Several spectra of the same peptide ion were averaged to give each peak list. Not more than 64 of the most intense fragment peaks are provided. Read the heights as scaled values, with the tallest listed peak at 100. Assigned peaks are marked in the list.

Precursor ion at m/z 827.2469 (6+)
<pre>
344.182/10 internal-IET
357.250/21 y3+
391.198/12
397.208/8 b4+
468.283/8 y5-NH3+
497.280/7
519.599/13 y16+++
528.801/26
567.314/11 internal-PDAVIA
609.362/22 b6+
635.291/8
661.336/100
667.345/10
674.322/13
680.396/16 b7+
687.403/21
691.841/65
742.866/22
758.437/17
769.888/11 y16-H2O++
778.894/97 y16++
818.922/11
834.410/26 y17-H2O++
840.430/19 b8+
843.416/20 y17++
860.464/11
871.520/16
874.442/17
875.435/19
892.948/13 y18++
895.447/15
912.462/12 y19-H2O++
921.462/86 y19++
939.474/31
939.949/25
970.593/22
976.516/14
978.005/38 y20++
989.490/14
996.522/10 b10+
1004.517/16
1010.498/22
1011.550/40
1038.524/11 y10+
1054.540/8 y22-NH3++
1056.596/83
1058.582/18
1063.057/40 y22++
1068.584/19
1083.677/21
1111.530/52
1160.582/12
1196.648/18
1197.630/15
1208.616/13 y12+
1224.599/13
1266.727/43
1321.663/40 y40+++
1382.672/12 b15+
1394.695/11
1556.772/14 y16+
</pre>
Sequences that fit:
#1 LPDAVIAC[+57.0215]VGGGSNAIGMFADFINETNVGLIGVEPGGHGIETGEHGAPLK, probability 90%
Monoisotopic mass: 4957.4379 Da
Cleavages seen: 15 of 49
Organism: Escherichia coli
Order taken from the database: L1-A4, V5-I6, V9-G10, G11-A15, I16-V28, G29-L30, P35-H38, G39-I40, E41-A47, P48-K50

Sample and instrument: Origin (species): Escherichia coli. The method of fragmentation was HCD.